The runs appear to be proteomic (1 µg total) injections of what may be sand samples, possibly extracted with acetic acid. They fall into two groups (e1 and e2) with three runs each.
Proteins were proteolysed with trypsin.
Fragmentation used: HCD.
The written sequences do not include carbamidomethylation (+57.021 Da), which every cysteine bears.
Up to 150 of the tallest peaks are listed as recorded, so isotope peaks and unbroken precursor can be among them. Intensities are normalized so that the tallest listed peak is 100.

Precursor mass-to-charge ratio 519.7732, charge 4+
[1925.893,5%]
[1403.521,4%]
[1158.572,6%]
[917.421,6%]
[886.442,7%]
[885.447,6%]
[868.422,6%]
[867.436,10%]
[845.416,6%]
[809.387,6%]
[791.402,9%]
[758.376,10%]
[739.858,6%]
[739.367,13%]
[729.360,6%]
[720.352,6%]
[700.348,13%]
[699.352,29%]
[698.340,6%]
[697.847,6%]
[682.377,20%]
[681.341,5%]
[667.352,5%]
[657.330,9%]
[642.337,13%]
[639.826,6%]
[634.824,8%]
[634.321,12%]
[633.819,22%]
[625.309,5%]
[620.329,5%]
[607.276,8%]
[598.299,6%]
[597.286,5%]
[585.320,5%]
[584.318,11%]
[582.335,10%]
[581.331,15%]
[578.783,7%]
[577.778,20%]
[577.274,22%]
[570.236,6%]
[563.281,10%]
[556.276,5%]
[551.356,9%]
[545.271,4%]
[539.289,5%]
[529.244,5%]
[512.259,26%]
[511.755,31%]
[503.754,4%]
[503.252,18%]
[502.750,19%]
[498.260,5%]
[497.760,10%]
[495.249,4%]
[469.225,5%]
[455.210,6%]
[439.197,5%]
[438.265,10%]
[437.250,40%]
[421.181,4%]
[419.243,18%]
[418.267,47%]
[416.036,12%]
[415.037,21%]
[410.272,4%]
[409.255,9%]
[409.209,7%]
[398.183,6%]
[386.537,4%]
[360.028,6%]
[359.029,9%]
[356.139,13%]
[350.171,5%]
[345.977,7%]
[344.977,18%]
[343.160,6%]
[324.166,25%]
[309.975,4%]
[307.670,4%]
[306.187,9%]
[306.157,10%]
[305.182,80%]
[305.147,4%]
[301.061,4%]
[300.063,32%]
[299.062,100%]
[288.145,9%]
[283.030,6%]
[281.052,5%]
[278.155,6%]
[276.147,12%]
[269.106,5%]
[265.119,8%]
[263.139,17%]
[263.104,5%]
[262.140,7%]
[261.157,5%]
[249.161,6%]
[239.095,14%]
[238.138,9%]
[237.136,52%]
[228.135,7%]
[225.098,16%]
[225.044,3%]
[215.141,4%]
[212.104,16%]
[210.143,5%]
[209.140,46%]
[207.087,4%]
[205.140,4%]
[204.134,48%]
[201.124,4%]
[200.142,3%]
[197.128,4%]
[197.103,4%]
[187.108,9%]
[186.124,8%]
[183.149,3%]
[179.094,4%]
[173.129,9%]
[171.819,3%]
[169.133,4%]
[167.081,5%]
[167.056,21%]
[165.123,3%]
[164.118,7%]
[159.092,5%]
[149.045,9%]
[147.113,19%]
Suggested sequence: HVSLFDVSHMLQTYITGK
Confidence: 0.99
Not ruled out: none in contention
Precursor error: +6.1 ppm | Intensity explained: 55% | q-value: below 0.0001 | Precursor neutral mass: 2075.064 Da | Order not fixed by the main ion series: H1-V2
Peaks accounted for: 147.113 y1, 186.124 y2-H2O, 187.108 y2-NH3, 197.103 SH-CO internal, 201.124 y4-NH3²⁺, 204.134 y2, 205.140 y2+i, 207.087 SH-H2O internal, 209.140 a2, 210.143 a2+i, 225.098 SH internal, 237.136 b2, 238.138 b2+i, 263.104 FD internal, 265.119 TY internal, 269.106 HM internal, 305.182 y3, 306.157 b3-H2O, 306.187 y3+i, 324.166 b3, 356.139 SHM internal, 409.255 a4, 418.267 y4, 419.243 b4-H2O, 437.250 b4, 455.210 VSHM internal, 469.225 SHML internal, 502.750 b9-H2O²⁺, 503.252 b9-H2O²⁺+i, 503.754 b9-H2O²⁺+2i, 511.755 b9²⁺, 512.259 b9²⁺+i, 577.274 b10²⁺, 577.778 b10²⁺+i, 581.331 y5, 582.335 y5+i, 584.318 b5, 585.320 b5+i, 633.819 b11²⁺, 634.321 b11²⁺+i, 634.824 b11²⁺+2i, 639.826 y11²⁺, 681.341 b6-H2O, 682.377 y6, 697.847 b12²⁺, 699.352 b6, 739.367 b13-H2O²⁺, 739.858 b13-NH3²⁺, 867.436 b8-H2O, 885.447 b8, 886.442 b15²⁺